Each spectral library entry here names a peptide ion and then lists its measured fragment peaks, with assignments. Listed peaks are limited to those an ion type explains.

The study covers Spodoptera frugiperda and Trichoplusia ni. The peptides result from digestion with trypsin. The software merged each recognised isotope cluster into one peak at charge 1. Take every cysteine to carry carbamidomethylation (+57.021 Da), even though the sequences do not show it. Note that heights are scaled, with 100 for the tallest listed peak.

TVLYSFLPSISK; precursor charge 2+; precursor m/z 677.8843
120.08 19 immonium F
129.10 18 y1-H2O
130.09 6 y1-NH3
136.08 27 immonium Y
147.11 12 y1
167.08 3 internal-PS-H2O
173.13 100 a2
183.11 3 b2-H2O
183.15 4 internal-LP-CO
185.09 6 internal-PS
185.16 3 internal-VL-CO
201.12 80 b2
211.14 3 internal-LP
213.16 4 internal-VL
216.14 2 y2-H2O
234.14 11 y2
235.11 4 internal-SF
249.16 18 internal-LY-CO
277.15 8 internal-LY
280.17 9 internal-LPS-H2O
298.18 7 internal-LPS
314.21 13 b3
346.18 4 internal-LYS-H2O
347.23 8 y3
348.19 6 internal-SFL
364.19 3 internal-LYS
380.16 6 internal-YSF-H2O
385.21 7 internal-PSIS
398.17 3 internal-YSF
434.26 3 y4
511.26 2 internal-LYSF
513.31 5 y5-H2O
531.31 66 y5
644.40 11 y6
791.47 7 y7
878.50 22 y8
1041.56 16 y9
1154.65 8 y10
Est. probability: 0.99

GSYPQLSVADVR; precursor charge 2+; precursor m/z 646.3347
136.08 100 immonium Y
158.09 2 y1-NH3
173.13 3 internal-LS-CO
175.12 13 y1
198.12 8 internal-PQ-CO
201.12 2 internal-LS
214.15 2 internal-QL-CO
226.12 41 internal-PQ
242.15 2 internal-QL
257.16 3 y2-NH3
274.19 80 y2
290.11 6 b3-H2O
339.20 10 internal-PQL
426.24 2 internal-PQLS
460.25 6 y4
559.32 6 y5
759.44 36 y7
869.48 5 y8-H2O
870.47 7 y8-NH3
887.49 15 y8
967.52 5 y9-NH3
984.55 46 y9
Est. probability: 0.99

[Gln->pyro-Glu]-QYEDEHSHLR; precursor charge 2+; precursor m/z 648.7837
110.07 86 immonium H
136.08 20 immonium Y
158.09 8 y1-NH3
175.12 82 y1
225.10 13 internal-HS
227.07 12 internal-ED-H2O
245.08 21 internal-ED
247.11 47 a2
249.10 8 internal-EH-H2O
267.11 10 internal-EH
275.10 24 b2
288.20 32 y2
389.70 9 y6 2+
404.15 10 b3
425.26 40 y3
494.28 11 y4-H2O
512.29 100 y4
519.17 9 b4
631.34 21 y5-H2O
757.28 11 a6
760.39 43 y6-H2O
778.40 19 y6
785.27 14 b6
872.31 9 b7
876.40 8 y7-NH3
893.42 40 y7
981.37 5 a8
1004.46 16 y8-H2O
1009.36 8 b8
1022.47 9 y8
Est. probability: 0.99

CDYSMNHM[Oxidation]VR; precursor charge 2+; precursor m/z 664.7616
110.07 22 immonium H
133.04 40 a1
136.08 45 immonium Y
175.12 31 y1
248.07 15 a2
258.05 7 b2-H2O
274.19 14 y2
276.06 100 b2
357.22 16 y3-CH4SO
421.22 9 y3
439.13 25 b3
494.28 20 y4-CH4SO
508.15 8 b4-H2O
526.16 5 b4
558.28 10 y4
608.33 33 y5-CH4SO
632.76 6 precursor-CH4SO 2+
672.32 15 y5
739.37 35 y6-CH4SO
803.36 16 y6
826.40 71 y7-CH4SO
890.40 27 y7
989.46 37 y8-CH4SO
1053.46 7 y8
1104.49 12 y9-CH4SO
Est. probability: 0.99